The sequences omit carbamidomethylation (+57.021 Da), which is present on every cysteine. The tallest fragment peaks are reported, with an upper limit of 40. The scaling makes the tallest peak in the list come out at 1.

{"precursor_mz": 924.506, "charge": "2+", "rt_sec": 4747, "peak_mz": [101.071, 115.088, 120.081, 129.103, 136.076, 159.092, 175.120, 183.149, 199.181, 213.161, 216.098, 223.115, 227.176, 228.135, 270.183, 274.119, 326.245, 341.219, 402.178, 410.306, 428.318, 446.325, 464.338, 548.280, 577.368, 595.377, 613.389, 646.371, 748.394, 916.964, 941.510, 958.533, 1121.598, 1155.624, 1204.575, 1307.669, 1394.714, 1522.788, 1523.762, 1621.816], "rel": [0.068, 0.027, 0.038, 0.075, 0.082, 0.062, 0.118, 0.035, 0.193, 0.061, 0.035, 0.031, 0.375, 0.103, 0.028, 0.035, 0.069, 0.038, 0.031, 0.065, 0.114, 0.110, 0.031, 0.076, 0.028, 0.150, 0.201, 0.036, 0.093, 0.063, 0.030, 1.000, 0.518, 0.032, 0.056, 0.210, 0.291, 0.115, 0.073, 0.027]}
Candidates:
  ILVQSWYPITVATNSR (0.99)
Modified residues: none; Molecular formula: C85H134N22O24; Monoisotopic mass: 1846.9941 Da; Explained intensity: 72%; Backbone bonds with an ion: 9 of 15; From protein: Nicotinamide phosphoribosyltransferase (NAMPT, P43490); Organism: Homo sapiens; Measured neutral mass: 1846.997 Da; Residues the ladder does not order: P8-I9, T10-V11, A12-S15
What each peak is:
| m/z | ion |
|---|---|
| 101.071 | imm. Q |
| 136.076 | imm. Y |
| 159.092 | imm. W |
| 175.120 | y1 |
| 199.181 | a2 |
| 213.161 | LV internal |
| 216.098 | QS internal |
| 227.176 | b2 |
| 228.135 | VQ internal |
| 274.119 | SW internal |
| 326.245 | b3 |
| 341.219 | LVQ internal |
| 402.178 | QSW internal |
| 548.280 | y5 |
| 748.394 | y7 |
| 941.510 | y9-NH3 |
| 958.533 | y9 |
| 1121.598 | y10 |
| 1307.669 | y11 |
| 1394.714 | y12 |

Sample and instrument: Sample organism: Homo sapiens. Recorded for this sample: material: liver tissue; method: LC-MS/MS, Q Exactive HF. Precursors were fragmented using HCD.